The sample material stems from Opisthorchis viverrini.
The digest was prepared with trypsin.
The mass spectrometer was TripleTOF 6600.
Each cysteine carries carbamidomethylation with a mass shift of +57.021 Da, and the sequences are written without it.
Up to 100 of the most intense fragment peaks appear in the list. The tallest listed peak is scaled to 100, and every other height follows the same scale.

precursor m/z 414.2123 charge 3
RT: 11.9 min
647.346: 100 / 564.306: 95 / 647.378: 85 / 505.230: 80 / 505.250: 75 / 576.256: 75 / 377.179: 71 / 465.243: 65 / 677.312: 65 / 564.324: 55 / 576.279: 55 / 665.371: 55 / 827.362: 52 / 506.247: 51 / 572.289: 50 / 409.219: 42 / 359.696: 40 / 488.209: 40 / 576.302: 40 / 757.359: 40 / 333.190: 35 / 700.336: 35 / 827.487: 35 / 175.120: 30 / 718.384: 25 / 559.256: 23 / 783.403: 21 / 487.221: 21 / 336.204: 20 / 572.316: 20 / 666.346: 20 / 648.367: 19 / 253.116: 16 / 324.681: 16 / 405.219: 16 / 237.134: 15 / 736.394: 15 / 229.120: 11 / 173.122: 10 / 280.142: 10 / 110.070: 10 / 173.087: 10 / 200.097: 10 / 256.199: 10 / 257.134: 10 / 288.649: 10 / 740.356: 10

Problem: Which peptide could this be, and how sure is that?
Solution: HVVEVTAQSDR
Chance of being right: 0.99

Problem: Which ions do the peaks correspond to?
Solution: 110.070 is Imm-H | 175.120 is y1+ | 229.120 is int(VE) | 237.134 is b2+ | 253.116 is y4++ | 288.649 is y5++ | 333.190 is b6++ | 336.204 is b3+ | 359.696 is b7-H2O++ | 377.179 is y3+ | 465.243 is b4+ | 487.221 is y4-H2O+ | 488.209 is y4-NH3+ | 505.230 is y4+ | 559.256 is y5-NH3+ | 564.306 is b5+ | 576.279 is y5+ | 647.346 is b6-H2O+ | 665.371 is b6+ | 677.312 is y6+ | 718.384 is b7-H2O+ | 736.394 is b7+